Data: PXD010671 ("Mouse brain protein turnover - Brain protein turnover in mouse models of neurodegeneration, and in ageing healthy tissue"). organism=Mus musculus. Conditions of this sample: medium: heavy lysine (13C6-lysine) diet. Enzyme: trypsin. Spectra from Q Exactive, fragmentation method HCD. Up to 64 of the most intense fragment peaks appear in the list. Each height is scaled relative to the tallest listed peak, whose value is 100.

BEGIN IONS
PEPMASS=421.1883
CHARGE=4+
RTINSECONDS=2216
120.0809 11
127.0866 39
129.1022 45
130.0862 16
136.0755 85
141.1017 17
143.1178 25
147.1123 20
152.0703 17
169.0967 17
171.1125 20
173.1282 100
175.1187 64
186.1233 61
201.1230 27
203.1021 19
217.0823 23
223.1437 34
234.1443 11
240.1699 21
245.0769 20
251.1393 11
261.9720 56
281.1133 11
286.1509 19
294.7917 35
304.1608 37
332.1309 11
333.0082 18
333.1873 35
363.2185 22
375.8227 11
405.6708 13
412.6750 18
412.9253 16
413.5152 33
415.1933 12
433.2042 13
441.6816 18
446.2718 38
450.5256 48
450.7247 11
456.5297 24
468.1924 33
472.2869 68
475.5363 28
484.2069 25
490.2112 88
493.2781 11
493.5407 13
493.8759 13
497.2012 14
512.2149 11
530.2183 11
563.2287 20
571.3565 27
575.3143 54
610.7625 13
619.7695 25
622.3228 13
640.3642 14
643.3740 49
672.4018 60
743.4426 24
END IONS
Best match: NVTELNEPLSNEER + a calcium ion in place of two protons (+37.947 Da) (site open)
How sure: tentative
Precursor neutral mass: 1680.724 Da
Annotated peaks: {"175.1187": "y1", "186.1233": "a2", "286.1509": "y2-H2O", "304.1608": "y2", "415.1933": "y3-H2O", "433.2042": "y3", "497.2012": "y8-H2O++", "530.2183": "y4-NH3", "563.2287": "y9++", "610.7625": "y10-H2O++", "619.7695": "y10++"}